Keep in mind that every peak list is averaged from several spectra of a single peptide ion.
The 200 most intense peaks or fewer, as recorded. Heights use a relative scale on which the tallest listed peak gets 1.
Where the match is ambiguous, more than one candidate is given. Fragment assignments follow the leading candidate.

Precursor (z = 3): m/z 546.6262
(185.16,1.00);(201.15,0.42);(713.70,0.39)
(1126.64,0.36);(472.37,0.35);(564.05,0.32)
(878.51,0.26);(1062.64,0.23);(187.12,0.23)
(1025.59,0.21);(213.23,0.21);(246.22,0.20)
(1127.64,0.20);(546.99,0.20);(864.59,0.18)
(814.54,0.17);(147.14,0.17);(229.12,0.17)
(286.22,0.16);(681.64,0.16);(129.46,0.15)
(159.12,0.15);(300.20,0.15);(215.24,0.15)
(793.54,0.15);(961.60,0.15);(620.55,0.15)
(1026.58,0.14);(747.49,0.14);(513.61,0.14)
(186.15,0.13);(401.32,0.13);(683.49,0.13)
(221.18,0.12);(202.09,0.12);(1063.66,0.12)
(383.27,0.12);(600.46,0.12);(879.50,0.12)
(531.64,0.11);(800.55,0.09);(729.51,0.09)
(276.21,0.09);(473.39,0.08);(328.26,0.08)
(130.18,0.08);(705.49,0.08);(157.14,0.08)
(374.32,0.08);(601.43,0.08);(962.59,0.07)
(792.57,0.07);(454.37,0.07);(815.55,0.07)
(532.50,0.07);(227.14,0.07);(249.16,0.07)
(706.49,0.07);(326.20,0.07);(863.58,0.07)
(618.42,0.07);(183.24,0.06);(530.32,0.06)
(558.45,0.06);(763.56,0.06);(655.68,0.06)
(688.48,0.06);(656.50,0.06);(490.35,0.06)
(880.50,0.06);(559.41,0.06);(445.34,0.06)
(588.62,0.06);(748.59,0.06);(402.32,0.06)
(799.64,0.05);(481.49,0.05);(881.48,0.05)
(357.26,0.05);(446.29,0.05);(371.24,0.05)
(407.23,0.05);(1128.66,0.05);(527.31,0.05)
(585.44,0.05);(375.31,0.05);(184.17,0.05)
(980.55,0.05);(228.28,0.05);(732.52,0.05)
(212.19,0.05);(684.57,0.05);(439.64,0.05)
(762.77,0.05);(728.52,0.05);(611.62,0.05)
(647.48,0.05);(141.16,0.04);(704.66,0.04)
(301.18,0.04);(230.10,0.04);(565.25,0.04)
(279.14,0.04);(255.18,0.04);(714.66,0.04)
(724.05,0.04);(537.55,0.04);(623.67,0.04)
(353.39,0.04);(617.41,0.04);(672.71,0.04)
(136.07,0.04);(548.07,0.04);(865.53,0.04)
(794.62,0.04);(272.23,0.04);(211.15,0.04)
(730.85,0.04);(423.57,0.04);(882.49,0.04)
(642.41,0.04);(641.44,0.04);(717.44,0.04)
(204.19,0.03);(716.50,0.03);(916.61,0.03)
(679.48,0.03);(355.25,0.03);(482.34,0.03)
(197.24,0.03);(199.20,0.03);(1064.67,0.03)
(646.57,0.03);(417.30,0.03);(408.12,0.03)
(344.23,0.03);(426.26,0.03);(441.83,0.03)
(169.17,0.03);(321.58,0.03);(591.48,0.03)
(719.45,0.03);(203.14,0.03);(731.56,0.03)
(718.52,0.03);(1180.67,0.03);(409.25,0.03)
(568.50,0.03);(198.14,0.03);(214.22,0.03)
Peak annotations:
147.14,y1
246.22,y2
472.37,y4
600.46,y5
747.49,y6
878.51,y7
1025.59,y8
513.61,y8(2+)
1126.64,y9
564.05,y9(2+)
620.55,y10(2+)
713.70,y12(2+)
213.23,b2
328.26,b3
130.18,y1-NH3
357.26,y3-H2O
454.37,y4-H2O
729.51,y6-H2O
185.16,a2
300.20,a3
473.39,y4 M+1
748.59,y6 M+1
879.50,y7 M+1
1026.58,y8 M+1
1127.64,y9 M+1
Best match: LVDAITFMM(ox)KPEVK
Confidence: almost certain, 99%
Runners-up: -
Mods: oxidation on M9; Formula: C74H124N16O21S2

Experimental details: The biological source of the sample is Zea mays. Ions fragmented via HCD. Fragment tolerance: 0.5 m/z.